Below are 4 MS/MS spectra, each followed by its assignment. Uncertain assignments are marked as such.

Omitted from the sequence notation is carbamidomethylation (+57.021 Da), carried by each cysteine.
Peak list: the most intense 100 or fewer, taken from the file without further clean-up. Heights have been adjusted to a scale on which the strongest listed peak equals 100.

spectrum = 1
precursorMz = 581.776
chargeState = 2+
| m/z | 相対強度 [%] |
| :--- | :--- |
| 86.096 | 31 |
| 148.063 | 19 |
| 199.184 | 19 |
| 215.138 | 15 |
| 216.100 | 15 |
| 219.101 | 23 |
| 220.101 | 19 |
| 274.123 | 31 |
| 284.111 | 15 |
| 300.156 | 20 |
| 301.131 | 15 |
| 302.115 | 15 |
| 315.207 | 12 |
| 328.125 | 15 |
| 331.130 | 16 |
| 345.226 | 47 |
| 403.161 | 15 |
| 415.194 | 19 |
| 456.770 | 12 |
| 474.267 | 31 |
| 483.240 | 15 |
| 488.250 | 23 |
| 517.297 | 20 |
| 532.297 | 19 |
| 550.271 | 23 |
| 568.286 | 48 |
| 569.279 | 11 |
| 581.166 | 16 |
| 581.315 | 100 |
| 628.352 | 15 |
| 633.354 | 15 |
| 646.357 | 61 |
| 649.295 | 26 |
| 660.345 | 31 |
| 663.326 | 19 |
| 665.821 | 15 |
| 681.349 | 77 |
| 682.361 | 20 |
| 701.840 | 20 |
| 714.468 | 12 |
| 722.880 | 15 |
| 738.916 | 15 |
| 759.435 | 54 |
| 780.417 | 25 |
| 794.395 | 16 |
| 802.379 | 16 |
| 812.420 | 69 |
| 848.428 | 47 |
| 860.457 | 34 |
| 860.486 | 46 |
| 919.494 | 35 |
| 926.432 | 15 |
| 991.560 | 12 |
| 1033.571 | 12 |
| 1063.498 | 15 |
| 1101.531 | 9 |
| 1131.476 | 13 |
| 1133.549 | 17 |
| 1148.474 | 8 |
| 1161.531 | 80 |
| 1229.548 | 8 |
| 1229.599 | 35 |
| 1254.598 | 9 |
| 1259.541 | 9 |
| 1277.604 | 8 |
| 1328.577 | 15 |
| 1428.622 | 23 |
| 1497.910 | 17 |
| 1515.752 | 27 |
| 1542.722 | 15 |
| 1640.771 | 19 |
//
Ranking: not identified

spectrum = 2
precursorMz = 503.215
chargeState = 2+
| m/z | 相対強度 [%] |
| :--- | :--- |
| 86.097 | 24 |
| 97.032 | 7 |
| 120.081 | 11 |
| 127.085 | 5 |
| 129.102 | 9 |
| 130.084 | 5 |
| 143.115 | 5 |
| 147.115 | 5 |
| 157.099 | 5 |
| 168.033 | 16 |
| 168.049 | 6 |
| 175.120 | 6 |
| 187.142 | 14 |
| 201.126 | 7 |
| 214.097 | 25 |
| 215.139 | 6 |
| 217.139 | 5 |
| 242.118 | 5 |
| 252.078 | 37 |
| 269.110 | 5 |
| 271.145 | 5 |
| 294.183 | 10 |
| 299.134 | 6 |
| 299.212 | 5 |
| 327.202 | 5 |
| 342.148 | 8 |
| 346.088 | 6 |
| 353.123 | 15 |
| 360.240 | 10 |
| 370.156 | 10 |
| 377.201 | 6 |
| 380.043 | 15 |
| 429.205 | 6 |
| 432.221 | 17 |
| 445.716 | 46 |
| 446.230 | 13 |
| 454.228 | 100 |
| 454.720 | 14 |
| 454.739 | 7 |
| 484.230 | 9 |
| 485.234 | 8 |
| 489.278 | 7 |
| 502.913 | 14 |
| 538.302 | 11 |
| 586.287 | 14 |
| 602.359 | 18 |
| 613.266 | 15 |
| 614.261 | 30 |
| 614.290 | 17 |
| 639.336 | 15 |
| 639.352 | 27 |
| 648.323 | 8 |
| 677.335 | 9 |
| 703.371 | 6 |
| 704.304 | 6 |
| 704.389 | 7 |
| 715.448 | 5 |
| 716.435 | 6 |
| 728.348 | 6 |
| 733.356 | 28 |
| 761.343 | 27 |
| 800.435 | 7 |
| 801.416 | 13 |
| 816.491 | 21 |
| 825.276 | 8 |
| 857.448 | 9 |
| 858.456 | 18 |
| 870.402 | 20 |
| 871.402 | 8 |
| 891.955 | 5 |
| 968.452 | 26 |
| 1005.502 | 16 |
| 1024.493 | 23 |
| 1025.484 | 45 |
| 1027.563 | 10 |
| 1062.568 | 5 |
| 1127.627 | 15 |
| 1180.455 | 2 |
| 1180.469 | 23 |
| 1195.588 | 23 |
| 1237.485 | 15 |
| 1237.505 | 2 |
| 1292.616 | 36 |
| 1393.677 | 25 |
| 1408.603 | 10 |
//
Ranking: none found

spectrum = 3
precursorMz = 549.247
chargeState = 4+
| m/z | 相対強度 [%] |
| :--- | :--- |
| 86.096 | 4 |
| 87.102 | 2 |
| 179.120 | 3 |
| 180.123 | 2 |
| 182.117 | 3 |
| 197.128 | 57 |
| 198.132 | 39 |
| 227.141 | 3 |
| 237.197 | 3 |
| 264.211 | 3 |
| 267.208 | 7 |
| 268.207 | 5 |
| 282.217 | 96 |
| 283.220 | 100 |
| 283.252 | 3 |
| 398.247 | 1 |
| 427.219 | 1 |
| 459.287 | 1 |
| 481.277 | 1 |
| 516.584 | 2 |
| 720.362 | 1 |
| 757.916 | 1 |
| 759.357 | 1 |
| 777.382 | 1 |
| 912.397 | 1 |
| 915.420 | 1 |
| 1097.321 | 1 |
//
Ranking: unidentified

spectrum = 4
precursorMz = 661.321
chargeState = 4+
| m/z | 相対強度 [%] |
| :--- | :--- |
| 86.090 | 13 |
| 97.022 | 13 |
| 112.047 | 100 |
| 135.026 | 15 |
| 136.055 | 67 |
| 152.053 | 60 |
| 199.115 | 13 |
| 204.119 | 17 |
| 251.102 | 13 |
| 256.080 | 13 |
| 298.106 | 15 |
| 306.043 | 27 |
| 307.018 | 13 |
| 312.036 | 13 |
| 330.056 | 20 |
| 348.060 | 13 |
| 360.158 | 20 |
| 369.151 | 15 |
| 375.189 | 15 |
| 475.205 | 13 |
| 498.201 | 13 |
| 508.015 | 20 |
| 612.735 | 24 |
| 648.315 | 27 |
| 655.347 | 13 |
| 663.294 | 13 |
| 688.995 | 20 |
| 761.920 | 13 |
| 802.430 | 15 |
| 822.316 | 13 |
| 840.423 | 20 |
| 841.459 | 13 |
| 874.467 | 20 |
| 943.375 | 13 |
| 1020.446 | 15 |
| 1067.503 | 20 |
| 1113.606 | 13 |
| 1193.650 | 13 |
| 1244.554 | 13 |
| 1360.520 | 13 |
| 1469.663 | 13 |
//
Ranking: none found

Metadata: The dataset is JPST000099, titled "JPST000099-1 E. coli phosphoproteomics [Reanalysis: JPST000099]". The material is from Escherichia coli. Protein digestion was performed with trypsin. Note that the instrument was TripleTOF 5600.